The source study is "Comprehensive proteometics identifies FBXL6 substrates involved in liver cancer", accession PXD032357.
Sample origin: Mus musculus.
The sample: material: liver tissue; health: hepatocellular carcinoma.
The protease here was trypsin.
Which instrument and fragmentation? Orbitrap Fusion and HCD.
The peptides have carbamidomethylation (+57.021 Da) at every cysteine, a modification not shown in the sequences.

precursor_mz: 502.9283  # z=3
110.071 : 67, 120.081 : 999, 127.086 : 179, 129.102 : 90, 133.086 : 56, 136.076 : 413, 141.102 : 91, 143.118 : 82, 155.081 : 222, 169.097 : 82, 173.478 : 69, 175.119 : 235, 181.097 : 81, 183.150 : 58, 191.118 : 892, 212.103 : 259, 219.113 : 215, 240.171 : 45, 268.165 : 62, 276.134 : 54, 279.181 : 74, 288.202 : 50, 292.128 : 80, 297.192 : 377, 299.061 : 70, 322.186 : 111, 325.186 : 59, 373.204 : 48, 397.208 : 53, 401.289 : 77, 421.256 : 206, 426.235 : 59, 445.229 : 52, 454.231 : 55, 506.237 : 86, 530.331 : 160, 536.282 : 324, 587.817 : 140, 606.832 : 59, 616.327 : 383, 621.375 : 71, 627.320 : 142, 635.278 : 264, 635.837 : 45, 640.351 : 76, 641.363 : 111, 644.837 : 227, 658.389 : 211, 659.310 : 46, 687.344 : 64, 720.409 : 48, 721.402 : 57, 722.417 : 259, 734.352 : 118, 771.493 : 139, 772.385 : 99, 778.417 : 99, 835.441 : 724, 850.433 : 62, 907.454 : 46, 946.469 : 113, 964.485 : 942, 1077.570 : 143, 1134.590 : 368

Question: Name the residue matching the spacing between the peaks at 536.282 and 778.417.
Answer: Measured gap 242.135 versus residue mass 242.138: a match to lysine (K) with a diglycine remnant of ubiquitin.

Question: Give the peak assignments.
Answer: immonium F at 120.081, int(GP-CO) at 127.086, int(GP) at 155.081, y1 at 175.119, a2 at 191.118, int(GPG) at 212.103, b2 at 219.113, int(PGI) at 268.165, b3 at 276.134, y2 at 322.186, int(GPGI) at 325.186, int(PGIE) at 397.208, y3 at 421.256, int(PGIEG) at 454.231, y4 at 536.282, y10++ at 616.327, y11-H2O++ at 635.837, y11++ at 644.837, y5 at 778.417, y6 at 835.441, y7-H2O at 946.469, y7 at 964.485, y8 at 1077.570, y9 at 1134.590

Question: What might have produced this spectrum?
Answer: AFGPGIEGK(gg)DVFR, almost certain

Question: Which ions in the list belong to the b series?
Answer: b2 and b3.

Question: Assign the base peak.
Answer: Assignment for m/z 120.081: immonium F, i.e. the immonium ion of phenylalanine.